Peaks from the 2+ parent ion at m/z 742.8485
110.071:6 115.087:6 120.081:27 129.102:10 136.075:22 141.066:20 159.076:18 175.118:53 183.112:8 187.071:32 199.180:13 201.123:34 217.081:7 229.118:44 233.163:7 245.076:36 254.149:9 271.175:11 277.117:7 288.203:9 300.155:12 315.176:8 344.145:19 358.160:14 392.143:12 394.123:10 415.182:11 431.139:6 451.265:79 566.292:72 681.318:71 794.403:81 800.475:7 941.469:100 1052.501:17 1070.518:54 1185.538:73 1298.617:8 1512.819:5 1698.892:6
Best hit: ADLDEFIDDYLR (firm, 99%)
Modified residues: none
Molecular formula: C66H97N15O24
Theoretical neutral mass: 1483.6831 Da
Precursor mass error: -0.4 ppm
Share of listed intensity explained: 89%
Cleavages seen: 10 of 11
Taxon: Schistosoma mansoni
Neutral mass: 1483.682 Da
Residues the ladder does not order: A1-D2
Assigned peaks:
y1: 175.118
y2: 288.203
y3: 451.265
y4: 566.292
y5: 681.318
y6: 794.403
y7: 941.469
y8: 1070.518
y9: 1185.538
y10: 1298.617
b2: 187.071
b3: 300.155
b4: 415.182
y2-NH3: 271.175
y8-H2O: 1052.501
a2: 159.076
int DL-CO: 201.123
int DE-CO: 217.081
int DL: 229.118
int DE: 245.076
int EF: 277.117
int DLD: 344.145
int LDE: 358.160
int DEF: 392.143
int DDY: 394.123
immonium F: 120.081
immonium Y: 136.075

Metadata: The sample is from Schistosoma mansoni. Proteins were digested with trypsin.